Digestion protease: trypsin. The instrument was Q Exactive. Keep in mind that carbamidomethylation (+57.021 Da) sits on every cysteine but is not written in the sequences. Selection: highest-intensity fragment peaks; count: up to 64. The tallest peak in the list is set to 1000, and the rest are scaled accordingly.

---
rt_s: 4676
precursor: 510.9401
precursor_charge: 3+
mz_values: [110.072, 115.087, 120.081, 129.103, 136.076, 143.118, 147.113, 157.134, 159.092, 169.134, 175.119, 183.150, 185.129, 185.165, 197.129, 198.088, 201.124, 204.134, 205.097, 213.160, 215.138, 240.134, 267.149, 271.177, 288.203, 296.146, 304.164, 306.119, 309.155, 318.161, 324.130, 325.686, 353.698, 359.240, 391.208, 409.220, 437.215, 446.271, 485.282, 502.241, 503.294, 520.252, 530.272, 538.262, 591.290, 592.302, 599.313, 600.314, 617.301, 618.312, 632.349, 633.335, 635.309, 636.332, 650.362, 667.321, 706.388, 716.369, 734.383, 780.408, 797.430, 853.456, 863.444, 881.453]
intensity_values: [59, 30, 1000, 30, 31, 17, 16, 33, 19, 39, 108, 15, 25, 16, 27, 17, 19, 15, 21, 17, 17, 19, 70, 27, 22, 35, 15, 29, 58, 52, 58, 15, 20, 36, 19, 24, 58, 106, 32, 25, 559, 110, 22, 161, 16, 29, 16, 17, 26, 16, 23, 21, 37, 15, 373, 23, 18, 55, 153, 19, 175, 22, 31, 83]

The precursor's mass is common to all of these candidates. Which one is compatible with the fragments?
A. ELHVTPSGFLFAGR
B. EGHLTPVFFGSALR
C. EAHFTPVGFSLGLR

B
b and y ions that find a matching peak: 2 for A, 15 for B and 2 for C.

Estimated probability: 99%
Annotation: 175.119 = y1; 288.203 = y2; 359.240 = y3; 446.271 = y4; 503.294 = y5; 650.362 = y6; 325.686 = y6^2+; 797.430 = y7; 324.130 = b3; 437.215 = b4; 538.262 = b5; 635.309 = b6; 318.161 = b6^2+; 734.383 = b7; 881.453 = b8; 271.177 = y2-17; 485.282 = y5-18; 632.349 = y6-18; 633.335 = y6-17; 780.408 = y7-17; 306.119 = b3-18; 520.252 = b5-18; 617.301 = b6-18; 309.155 = b6-18^2+; 716.369 = b7-18; 863.444 = b8-18; 409.220 = a4; 706.388 = a7; 853.456 = a8; 157.134 = internal-AL-28; 169.134 = internal-PV-28; 185.129 = internal-AL; 197.129 = internal-PV; 205.097 = internal-FG; 215.138 = internal-LT; 110.072 = imm H; 120.081 = imm F